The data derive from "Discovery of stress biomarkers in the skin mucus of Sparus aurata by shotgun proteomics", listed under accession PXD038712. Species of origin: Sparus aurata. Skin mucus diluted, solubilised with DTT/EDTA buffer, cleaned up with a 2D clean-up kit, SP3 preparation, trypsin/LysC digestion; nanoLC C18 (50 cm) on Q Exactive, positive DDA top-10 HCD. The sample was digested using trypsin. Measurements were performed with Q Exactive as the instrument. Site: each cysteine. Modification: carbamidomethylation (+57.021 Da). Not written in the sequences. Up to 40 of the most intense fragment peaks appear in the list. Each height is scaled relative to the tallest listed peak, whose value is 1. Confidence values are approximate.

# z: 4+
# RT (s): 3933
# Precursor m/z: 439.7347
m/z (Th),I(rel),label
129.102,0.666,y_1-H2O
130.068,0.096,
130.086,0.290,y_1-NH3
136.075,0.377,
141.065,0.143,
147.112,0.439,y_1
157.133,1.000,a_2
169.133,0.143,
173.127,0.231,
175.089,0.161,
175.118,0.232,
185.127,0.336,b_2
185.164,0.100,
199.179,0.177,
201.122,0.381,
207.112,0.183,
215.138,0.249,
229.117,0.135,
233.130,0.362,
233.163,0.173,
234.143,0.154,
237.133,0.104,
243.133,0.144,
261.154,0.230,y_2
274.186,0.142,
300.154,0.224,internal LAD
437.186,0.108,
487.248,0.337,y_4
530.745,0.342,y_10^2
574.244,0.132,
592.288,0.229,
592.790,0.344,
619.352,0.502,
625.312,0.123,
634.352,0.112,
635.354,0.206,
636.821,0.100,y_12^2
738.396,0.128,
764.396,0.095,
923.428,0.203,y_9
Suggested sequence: ALADILVHGGGHQPENK
Posterior probability: 0.90
PTMs: none
Monoisotopic mass: 1754.9064 Da
Precursor error: +1.9 ppm
Intensity explained: 42%
Bonds covered: 7 of 16
Protein: Rho GTPase activating protein 12a (LOC115573374, A0A671X3X5)
Organism: Sparus aurata
Residues whose order the peaks leave open: A1-L2, A3-I5, L6-V7, G9-Q13, P14-E15